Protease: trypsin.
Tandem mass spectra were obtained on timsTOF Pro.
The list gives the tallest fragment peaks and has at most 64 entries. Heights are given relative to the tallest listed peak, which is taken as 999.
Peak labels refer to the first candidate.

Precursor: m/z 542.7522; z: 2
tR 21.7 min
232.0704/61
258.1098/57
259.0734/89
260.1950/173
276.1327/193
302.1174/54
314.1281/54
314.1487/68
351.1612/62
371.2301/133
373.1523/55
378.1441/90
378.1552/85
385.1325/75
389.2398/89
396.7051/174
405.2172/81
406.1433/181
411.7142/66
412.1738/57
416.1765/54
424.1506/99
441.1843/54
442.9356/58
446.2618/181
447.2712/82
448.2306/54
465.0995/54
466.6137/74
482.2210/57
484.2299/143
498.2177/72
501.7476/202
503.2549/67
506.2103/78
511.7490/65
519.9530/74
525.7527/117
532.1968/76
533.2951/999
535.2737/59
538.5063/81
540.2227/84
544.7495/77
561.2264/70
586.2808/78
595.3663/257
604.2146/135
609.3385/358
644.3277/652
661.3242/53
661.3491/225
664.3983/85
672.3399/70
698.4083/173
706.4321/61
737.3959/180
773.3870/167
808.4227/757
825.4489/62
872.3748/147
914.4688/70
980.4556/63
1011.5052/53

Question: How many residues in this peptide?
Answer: 9 residues in total.

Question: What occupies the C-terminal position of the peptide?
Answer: That is lysine (K).

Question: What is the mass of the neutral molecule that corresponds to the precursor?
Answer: (m/z − 1.00728) × 2 = 1083.490 Da.

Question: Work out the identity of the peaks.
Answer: 260.1950 -> y2 +LK; 389.2398 -> y3 +E; 446.2618 -> y4 +G; 533.2951 -> y5 +S; 661.3491 -> y6 +Q; 808.4227 -> y7 +F; 424.1506 -> b3 +EM(+15.99)F; 371.2301 -> y3-18; 644.3277 -> y6-17; 259.0734 -> b2-18; 406.1433 -> b3-18; 276.1327 -> int(FQ)

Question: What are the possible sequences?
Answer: EM(+15.99)FQSGELK (confident)

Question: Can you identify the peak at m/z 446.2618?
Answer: That peak, m/z 446.2618, is y4: the last 4 residues (GELK), charge 1+.

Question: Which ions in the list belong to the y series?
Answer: y2, y3, y4, y5, y6 and y7.

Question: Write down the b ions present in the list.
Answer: b3.

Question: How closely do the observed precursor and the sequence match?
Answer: Referenced to the computed m/z of 542.7526, the error is -0.8 ppm.